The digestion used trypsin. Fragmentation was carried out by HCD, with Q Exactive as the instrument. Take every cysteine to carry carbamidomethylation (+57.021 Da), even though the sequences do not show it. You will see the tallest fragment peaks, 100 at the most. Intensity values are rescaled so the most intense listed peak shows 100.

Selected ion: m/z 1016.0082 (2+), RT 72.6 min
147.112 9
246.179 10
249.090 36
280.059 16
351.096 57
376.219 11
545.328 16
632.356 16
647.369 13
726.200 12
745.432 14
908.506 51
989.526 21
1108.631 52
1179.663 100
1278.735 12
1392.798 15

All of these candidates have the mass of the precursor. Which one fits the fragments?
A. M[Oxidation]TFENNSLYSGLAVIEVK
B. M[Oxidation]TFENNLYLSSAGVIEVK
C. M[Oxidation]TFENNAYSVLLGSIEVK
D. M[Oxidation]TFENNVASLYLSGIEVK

Answer: D
Matched b and y ions: 5 for A, 5 for B, 7 for C and 11 for D.

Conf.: 0.99
Matched peaks: {"y_1": 147.112, "y_2": 246.179, "y_5": 545.328, "y_6": 632.356, "y_7": 745.432, "y_8": 908.506, "y_10": 1108.631, "y_11": 1179.663, "y_12": 1278.735, "y_13": 1392.798, "b_2": 249.090}